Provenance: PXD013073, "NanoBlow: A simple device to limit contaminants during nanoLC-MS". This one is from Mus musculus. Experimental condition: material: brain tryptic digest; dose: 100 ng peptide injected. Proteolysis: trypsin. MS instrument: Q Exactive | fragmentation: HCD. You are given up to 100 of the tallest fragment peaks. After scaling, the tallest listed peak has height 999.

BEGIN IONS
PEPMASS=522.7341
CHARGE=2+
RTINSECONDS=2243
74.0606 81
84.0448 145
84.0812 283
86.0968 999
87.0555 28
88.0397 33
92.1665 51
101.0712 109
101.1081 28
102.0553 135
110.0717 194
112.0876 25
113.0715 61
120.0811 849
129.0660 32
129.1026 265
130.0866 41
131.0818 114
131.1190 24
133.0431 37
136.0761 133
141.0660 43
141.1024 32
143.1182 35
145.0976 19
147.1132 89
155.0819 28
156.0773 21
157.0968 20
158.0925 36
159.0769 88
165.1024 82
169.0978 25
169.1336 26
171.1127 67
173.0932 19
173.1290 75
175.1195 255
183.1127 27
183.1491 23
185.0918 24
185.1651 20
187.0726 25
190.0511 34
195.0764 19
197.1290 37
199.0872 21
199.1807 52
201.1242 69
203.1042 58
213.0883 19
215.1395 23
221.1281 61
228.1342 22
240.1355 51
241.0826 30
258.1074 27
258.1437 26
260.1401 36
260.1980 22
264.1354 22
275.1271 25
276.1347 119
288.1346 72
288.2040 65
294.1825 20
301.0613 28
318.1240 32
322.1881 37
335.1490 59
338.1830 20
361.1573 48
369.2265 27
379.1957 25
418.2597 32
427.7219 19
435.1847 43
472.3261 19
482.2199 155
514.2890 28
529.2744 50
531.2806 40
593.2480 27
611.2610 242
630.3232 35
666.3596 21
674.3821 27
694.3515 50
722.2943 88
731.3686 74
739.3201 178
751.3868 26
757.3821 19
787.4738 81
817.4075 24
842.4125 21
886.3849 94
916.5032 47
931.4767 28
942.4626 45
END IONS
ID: GTFQEFC(+57.02)R
Confidence in the match: 99%
Also possible: none in contention
Molecular formula: C45H65N13O14S
Theoretical neutral mass: 1043.4495 Da
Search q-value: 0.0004
Protein match: Sulfotransferase 4A1 (Sult4a1, P63046)
Position in protein: 156-163
Measured neutral mass: 1043.454 Da
Fragment ions: T immonium = 74.0606 | E-H2O immonium = 84.0448 | Q immonium = 101.0712 | E immonium = 102.0553 | R-NH3 immonium = 112.0876 | F immonium = 120.0811 | a2 = 131.0818 | C(cam) immonium = 133.0431 | b2-H2O = 141.0660 | y1-NH3 = 158.0925 | b2 = 159.0769 | y1 = 175.1195 | b3-H2O = 288.1346 | y2-NH3 = 318.1240 | y2 = 335.1490 | y5-H2O++ = 361.1573 | y6-NH3++ = 435.1847 | y3 = 482.2199 | y4-H2O = 593.2480 | y4 = 611.2610 | y5-NH3 = 722.2943 | y5 = 739.3201 | y6 = 886.3849